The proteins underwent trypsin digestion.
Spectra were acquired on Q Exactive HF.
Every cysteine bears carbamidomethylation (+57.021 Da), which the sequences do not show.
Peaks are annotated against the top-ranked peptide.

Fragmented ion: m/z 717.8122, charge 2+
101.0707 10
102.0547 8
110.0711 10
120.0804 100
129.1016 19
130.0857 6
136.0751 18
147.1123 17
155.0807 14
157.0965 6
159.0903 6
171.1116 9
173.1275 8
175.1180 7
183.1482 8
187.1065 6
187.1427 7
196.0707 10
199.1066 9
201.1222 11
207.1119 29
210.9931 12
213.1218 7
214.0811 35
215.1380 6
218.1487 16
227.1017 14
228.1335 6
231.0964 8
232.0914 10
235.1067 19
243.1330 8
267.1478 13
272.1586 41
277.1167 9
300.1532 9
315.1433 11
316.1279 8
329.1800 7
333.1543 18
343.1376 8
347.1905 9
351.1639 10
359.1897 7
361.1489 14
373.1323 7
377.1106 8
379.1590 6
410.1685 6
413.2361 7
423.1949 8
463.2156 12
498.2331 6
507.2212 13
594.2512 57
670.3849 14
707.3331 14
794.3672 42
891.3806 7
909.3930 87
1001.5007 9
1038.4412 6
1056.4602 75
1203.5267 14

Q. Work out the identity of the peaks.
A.
147.1123	y1
218.1487	y2
347.1905	y3
507.2212	y4
594.2512	y5
707.3331	y6
794.3672	y7
909.3930	y8
1056.4602	y9
1203.5267	y10
232.0914	b3
379.1590	b4
129.1016	y1-H2O
130.0857	y1-NH3
201.1222	y2-NH3
329.1800	y3-H2O
891.3806	y8-H2O
1038.4412	y9-H2O
214.0811	b3-H2O
361.1489	b4-H2O
351.1639	a4
207.1119	internal SF-CO
235.1067	internal SF
377.1106	internal SCE
410.1685	internal FFD
463.2156	internal FDSI
102.0547	imm E
120.0804	imm F

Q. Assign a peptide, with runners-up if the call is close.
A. GSSFFDSISCEAK (prob. 99%)

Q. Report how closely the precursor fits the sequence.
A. Computed m/z 717.8139, giving -2.4 ppm error.

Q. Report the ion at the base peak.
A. The peak at m/z 120.0804 belongs to imm F, i.e. the immonium ion of phenylalanine.

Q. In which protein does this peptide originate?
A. Protein LSM14 homolog A-like (LOC116304728, A0A6P8ITX6, Actinia tenebrosa), residues 337 to 349.

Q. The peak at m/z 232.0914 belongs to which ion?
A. What appears at m/z 232.0914 is b3, namely the first 3 residues (GSS), charge 1+.